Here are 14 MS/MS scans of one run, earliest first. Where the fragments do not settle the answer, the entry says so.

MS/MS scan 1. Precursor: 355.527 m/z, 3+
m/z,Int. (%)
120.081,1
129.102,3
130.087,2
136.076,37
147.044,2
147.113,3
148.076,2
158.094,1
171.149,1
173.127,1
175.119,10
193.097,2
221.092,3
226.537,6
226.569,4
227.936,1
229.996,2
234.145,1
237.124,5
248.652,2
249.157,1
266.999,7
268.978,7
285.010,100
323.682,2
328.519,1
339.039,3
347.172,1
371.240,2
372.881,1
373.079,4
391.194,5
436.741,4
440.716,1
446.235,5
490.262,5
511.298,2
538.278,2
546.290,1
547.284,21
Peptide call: unknown
Measured neutral mass: 1063.559 Da

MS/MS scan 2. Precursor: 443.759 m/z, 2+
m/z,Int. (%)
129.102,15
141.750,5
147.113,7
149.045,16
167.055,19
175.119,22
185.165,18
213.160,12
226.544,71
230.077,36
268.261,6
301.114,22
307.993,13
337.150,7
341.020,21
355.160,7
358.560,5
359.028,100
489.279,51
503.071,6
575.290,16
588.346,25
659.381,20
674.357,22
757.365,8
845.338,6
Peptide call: VLVTGQNR
Estimated confidence: 60%
Lower-ranked matches: another sequence or form - 40%
Measured neutral mass: 885.503 Da
Peak assignments: y6 (674.36), y1 (175.12), a2 (185.17), y5 (575.29), b2 (213.16)
Further peaks fit a co-eluting peptide: DNAVGAVSR, 2+, precursor 444.73. Ions: b2 (230.08), b3 (301.11), y5 (489.28), y6 (588.35), y7 (659.38)

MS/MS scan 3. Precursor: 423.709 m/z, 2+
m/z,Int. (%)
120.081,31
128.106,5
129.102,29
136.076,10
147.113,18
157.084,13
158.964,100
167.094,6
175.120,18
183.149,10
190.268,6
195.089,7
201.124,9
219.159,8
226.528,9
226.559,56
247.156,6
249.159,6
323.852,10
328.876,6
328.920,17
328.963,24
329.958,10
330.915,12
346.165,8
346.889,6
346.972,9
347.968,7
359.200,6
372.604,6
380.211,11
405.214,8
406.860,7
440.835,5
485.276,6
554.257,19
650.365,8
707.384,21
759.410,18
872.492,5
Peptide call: unassigned
Measured neutral mass: 845.403 Da

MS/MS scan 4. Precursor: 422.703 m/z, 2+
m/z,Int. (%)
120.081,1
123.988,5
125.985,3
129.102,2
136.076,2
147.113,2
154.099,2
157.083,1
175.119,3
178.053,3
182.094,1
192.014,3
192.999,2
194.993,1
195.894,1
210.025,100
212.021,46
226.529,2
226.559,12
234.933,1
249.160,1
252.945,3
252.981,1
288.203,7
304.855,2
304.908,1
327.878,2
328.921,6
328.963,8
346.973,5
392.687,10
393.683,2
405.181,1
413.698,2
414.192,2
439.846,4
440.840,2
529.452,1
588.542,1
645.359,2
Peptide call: unidentified
Measured neutral mass: 843.391 Da

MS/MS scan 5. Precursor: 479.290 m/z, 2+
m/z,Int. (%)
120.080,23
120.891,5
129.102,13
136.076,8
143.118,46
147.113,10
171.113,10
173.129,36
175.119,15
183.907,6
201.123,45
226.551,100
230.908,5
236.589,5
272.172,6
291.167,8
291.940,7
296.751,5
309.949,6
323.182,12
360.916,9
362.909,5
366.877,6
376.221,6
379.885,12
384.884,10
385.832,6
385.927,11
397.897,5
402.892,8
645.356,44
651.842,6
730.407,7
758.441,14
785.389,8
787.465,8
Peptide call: no reliable match
Measured neutral mass: 956.565 Da

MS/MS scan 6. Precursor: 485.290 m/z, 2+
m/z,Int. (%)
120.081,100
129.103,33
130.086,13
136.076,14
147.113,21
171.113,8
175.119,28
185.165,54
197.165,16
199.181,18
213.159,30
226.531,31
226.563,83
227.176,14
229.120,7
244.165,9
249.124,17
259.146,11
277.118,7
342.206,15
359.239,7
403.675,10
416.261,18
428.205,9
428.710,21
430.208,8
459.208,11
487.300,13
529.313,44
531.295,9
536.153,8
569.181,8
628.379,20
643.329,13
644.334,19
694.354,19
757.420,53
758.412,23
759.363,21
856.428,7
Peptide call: LVEVPTGVR
Estimated confidence: 75%
Lower-ranked matches: another sequence or form - 25%
Measured neutral mass: 968.565 Da
Peak assignments: a2 (185.17), y7 (757.42), y5 (529.31), b2 (213.16), y1 (175.12), y6 (628.38), b3 (342.21)

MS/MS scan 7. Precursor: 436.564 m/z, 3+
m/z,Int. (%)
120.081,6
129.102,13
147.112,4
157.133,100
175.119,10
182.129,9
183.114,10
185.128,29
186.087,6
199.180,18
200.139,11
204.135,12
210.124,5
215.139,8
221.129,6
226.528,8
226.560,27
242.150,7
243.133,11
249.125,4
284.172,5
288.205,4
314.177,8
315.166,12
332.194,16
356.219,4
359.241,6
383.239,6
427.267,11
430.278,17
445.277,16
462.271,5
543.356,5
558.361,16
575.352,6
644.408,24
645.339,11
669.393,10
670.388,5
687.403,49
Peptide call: AKNLEFADMIR
Estimated confidence: 75%
Lower-ranked matches: another sequence or form - 25%
Measured neutral mass: 1306.670 Da
Peak assignments: b4 (427.27), b2 (200.14), y1 (175.12), b2-NH3 (183.11), b2-H2O (182.13), b3 (314.18), immonium F (120.08), y3 2+ (210.12), y2 (288.21)
Further peaks fit a co-eluting peptide: AIELLQGK, 2+, precursor 436.27. Ions: y1 (147.11), b2 (185.13), y2 (204.14), y3 (332.19), y4 (445.28), y5 (558.36), y6 (687.40)

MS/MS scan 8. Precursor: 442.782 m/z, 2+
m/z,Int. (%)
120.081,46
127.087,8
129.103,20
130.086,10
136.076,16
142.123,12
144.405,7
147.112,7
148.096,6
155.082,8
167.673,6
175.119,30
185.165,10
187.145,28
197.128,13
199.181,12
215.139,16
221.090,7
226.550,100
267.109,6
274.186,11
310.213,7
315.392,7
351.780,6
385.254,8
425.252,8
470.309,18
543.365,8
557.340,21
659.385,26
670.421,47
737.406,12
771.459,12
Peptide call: LTLSPVVR
Estimated confidence: 98%
Modified residues: none
Calculated mass: 883.5491 Da
Backbone bonds with an ion: 5 of 7
Measured neutral mass: 883.549 Da
Peak assignments: y6 (670.42), y1 (175.12), a2 (187.15), y5 (557.34), y4 (470.31), b2 (215.14), b2-H2O (197.13), y2 (274.19), b3-H2O (310.21)

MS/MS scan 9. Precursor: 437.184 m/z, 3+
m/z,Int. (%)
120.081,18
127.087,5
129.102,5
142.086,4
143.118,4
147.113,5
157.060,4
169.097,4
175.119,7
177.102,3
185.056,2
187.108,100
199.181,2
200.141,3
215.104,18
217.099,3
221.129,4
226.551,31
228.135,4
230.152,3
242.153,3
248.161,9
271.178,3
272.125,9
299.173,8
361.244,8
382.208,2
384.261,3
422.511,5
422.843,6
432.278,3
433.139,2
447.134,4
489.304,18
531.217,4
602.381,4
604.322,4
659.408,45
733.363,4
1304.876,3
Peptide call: none found
Measured neutral mass: 1308.530 Da

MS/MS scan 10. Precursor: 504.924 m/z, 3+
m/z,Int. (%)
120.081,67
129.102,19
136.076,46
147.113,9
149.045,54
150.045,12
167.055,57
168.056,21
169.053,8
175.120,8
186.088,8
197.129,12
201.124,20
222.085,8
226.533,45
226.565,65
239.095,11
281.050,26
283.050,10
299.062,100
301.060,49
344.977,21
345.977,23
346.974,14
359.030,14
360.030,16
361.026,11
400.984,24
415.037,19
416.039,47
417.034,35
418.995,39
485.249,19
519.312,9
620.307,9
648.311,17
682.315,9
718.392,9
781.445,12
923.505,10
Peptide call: AREQYFANIC(+57.02)LK
Estimated confidence: 45%
Lower-ranked matches: another sequence or form - 55%
Measured neutral mass: 1511.750 Da
Peak assignments: immonium F (120.08), immonium Y (136.08), y1-H2O (129.10), b4 (485.25), b5 (648.31), y1 (147.11), y6 (718.39)

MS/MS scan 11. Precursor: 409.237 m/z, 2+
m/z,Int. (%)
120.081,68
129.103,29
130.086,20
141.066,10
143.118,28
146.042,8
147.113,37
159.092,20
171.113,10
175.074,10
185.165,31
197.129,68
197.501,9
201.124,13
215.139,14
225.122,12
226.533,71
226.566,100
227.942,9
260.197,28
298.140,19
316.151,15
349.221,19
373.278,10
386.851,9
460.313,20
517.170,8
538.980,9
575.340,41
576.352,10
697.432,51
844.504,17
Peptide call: ELDSLLK
Estimated confidence: 90%
Modified residues: none
Calculated mass: 816.4593 Da
Backbone bonds with an ion: 5 of 6
Measured neutral mass: 816.459 Da
Peak assignments: y5 (575.34), y1 (147.11), y1-H2O (129.10), y2 (260.20), y1-NH3 (130.09), y4 (460.31), internal-LDS-H2O (298.14), internal-LDS (316.15), a2 (215.14), b2-H2O (225.12), y3 (373.28)

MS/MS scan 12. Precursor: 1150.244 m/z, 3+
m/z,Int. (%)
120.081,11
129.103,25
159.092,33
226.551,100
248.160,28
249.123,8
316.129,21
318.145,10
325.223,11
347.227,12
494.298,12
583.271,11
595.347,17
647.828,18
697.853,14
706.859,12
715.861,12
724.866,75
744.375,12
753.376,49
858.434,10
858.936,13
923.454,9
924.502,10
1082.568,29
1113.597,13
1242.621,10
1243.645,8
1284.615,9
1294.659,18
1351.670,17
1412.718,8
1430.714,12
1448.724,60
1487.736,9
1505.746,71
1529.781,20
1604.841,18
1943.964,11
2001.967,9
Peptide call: FTSPVKPGDALETSVWEVGPGPNGTTEVTFVTK as its M+1 isotope
Estimated confidence: 90%
Modified residues: none
Calculated mass: 3446.7246 Da
Backbone bonds with an ion: 13 of 32
Measured neutral mass: 3447.710 Da (M+1 peak)
Peak assignments: immonium W (159.09), y10 (1082.57), y2 (248.16), y1-H2O (129.10), b15 (1529.78), y5 (595.35), b16 2+ iso1 (858.94), b11 (1113.60), y15-NH3 2+ (744.38), y4 (494.30), y3 (347.23), b14 2+ (715.86), b14-H2O 2+ (706.86), b14 (1430.71), immonium F (120.08), b18 (1943.96), internal-PGDALE (583.27), internal-PVK (325.22), b12 (1242.62), b16 2+ (858.43), b3-H2O (318.15), y8 (924.50), y15-NH3 (1487.74), b14-H2O (1412.72), b2 (249.12)

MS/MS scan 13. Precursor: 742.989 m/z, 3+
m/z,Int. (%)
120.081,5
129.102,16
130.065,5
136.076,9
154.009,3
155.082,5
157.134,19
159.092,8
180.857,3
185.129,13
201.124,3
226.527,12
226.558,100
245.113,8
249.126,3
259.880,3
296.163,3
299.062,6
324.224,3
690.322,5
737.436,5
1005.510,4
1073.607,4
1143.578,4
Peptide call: unknown
Measured neutral mass: 2225.945 Da

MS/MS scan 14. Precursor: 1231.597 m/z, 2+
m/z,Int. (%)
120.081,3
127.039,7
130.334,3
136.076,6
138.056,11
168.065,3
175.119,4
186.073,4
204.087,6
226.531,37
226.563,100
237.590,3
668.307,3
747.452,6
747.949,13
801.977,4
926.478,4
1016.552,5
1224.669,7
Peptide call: no confident match
Measured neutral mass: 2461.179 Da

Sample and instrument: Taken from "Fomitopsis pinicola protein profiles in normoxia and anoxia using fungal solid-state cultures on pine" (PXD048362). In terms of species, the sample is from Fomitopsis pinicola. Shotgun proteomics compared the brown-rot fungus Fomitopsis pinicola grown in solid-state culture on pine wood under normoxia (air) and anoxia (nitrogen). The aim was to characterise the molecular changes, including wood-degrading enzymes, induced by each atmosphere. Proteolytic enzyme: trypsin. Acquisition instrument: Orbitrap Exploris 480.